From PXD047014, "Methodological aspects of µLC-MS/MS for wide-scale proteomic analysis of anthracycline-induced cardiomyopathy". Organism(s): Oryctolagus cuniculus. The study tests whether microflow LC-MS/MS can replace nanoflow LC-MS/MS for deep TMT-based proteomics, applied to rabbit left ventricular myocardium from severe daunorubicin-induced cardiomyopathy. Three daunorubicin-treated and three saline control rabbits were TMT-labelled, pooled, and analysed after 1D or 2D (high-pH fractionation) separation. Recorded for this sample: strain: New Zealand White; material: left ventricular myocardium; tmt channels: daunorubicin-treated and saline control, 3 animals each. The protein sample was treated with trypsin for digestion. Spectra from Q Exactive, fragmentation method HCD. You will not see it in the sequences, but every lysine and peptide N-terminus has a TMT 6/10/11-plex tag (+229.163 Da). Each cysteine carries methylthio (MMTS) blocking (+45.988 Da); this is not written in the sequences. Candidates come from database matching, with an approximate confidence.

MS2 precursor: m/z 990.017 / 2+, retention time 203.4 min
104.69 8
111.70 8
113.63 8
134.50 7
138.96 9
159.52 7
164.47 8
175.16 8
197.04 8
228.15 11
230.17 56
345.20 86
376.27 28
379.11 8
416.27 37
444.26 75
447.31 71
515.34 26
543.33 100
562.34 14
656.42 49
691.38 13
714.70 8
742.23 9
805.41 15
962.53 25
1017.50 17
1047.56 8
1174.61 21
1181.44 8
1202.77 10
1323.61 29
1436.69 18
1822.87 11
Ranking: {"DVVICPDASLEDAK": "99%"}
Calculated mass: 1978.0157 Da; Bonds covered: 10 of 13; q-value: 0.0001; Precursor neutral mass: 1978.019 Da; Residues the ladder does not order: P6-D7, A8-L10
Peaks accounted for:
104.69 8 n/a
111.70 8 n/a
113.63 8 n/a
134.50 7 n/a
138.96 9 n/a
159.52 7 n/a
164.47 8 n/a
175.16 8 n/a
197.04 8 n/a
228.15 11 n/a
230.17 56 tag ion
345.20 86 b1
376.27 28 y1
379.11 8 n/a
416.27 37 a2
444.26 75 b2
447.31 71 y2
515.34 26 a3
543.33 100 b3
562.34 14 y3
656.42 49 b4
691.38 13 y4
714.70 8 n/a
742.23 9 n/a
805.41 15 b5
962.53 25 y7
1017.50 17 b7
1047.56 8 n/a
1174.61 21 y9
1181.44 8 n/a
1202.77 10 n/a
1323.61 29 y10
1436.69 18 y11
1822.87 11 n/a